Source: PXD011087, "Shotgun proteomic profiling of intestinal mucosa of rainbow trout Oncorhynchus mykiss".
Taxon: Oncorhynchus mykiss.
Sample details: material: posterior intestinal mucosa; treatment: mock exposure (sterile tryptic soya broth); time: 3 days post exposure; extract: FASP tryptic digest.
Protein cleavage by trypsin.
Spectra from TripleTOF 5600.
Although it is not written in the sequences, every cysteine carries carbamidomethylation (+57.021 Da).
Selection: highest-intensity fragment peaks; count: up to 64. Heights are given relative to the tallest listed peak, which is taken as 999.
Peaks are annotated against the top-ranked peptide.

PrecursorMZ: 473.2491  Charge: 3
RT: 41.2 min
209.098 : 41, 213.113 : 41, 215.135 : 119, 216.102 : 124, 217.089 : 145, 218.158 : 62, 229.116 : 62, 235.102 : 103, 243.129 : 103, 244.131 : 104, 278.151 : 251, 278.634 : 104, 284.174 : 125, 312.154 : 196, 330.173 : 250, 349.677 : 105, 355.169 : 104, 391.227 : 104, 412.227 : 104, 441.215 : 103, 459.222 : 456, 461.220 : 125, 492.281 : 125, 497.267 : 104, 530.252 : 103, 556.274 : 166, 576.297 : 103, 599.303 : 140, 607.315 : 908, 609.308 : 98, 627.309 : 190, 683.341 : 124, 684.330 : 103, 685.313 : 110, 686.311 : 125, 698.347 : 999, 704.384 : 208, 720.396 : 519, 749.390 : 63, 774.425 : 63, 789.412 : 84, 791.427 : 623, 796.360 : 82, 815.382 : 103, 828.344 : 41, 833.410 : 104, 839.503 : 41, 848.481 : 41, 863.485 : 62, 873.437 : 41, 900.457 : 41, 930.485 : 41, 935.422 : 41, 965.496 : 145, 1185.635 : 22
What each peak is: 278.151: y2 +MK, 492.281: y4 +TI, 607.315: y5 +D, 720.396: y6 +I, 791.427: y7 +A, 216.102: b2 +SQ, 459.222: b4 +KD, 556.274: b5 +P, 278.634: b5++, 627.309: b6 +A, 698.347: b7 +A, 349.677: b7++, 1185.635: y11-NH3, 441.215: b4-H2O, 609.308: b6-H2O, 244.131: KD internal
Putative peptide: SQKDPAAIDTIMK
ID confidence: 0.99
Formula: C60H104N16O21S; Bonds covered: 8 of 12; Measured neutral mass: 1416.725 Da